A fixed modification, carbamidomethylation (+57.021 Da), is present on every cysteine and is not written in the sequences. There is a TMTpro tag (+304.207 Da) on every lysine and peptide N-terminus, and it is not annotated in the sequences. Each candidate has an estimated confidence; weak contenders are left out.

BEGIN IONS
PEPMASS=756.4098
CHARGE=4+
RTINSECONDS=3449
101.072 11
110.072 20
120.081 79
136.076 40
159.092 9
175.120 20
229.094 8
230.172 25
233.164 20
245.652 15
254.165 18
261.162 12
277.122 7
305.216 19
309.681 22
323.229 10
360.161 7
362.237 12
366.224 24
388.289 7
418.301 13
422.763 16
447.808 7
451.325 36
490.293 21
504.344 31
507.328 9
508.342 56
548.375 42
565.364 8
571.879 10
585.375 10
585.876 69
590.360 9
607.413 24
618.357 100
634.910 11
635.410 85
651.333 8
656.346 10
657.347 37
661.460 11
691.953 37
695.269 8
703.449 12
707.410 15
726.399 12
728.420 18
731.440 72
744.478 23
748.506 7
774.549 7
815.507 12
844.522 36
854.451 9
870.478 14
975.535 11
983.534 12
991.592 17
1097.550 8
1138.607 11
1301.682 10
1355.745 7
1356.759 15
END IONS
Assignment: GQQLIFIFENNIYYCAHVGK
Posterior probability: 99%
PTMs: only the fixed ones | Monoisotopic mass: 3021.6032 Da | Matched intensity: 49% | Protein match: A-type potassium channel modulatory protein DPP6 (Dpp6, Q9Z218) | Residues: 190-209 | Observed mass: 3021.610 Da
Fragment annotation: 101.07 is Imm-Q | 110.07 is Imm-H | 120.08 is Imm-F | 136.08 is Imm-Y | 229.09 is internal NN | 233.16 is internal IF-CO | 261.16 is internal IF | 305.22 is intact tag | 362.24 is b1 | 451.33 is y1 | 490.29 is b2 | 508.34 is y2 | 590.36 is a3 | 607.41 is y3 | 618.36 is b3 | 651.33 is y8 2+ | 703.45 is a4 | 731.44 is b4 | 744.48 is y4 | 815.51 is y5 | 844.52 is b5 | 975.54 is y6 | 991.59 is b6 | 1138.61 is y7 | 1301.68 is y8

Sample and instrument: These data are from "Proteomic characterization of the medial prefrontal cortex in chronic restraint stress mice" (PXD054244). The sample material stems from Mus musculus. The sample: material: medial prefrontal cortex. The digestion used trypsin. Run on Orbitrap Fusion Lumos.